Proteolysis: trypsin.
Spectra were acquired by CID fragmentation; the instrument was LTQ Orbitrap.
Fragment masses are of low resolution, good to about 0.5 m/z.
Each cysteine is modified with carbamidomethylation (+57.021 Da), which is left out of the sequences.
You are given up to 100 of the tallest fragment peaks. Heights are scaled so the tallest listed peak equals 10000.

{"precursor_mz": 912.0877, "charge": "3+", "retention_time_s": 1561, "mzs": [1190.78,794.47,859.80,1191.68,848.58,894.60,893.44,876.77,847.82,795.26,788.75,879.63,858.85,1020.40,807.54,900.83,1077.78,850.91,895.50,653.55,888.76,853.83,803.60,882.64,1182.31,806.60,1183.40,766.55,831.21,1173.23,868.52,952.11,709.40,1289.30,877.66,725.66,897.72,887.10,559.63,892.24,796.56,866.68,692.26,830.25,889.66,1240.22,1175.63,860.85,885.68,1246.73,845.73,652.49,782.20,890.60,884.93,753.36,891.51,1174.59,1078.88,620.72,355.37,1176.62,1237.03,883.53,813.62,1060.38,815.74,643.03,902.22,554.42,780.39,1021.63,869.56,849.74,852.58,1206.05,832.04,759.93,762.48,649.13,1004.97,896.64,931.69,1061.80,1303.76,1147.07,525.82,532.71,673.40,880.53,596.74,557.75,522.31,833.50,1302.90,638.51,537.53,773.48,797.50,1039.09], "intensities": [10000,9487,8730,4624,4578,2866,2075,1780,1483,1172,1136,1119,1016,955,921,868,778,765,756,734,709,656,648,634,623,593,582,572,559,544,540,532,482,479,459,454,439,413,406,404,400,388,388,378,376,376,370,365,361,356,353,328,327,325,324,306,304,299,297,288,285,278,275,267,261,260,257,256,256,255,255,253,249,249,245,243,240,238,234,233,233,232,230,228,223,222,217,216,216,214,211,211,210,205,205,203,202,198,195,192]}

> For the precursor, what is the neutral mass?
Take the m/z, subtract 1.00728, multiply what remains by 3, and you get 2733.241 Da.

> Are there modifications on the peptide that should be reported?
Nope.

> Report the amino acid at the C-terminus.
Lysine, i.e. K.

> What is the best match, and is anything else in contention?
ASPVPEDHAEAAGAEQGGESTEGNAKPK (almost certain)

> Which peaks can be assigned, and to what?
794.47	y(24) 3+
833.50	b(8)
859.80	y(26) 3+
893.44	b(19)-H2O 2+
1020.40	y(21) 2+
1174.59	y(12)
1175.63	b(12)
1176.62	b(12) iso1
1190.78	y(24) 2+

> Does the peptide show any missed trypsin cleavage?
Count: 0.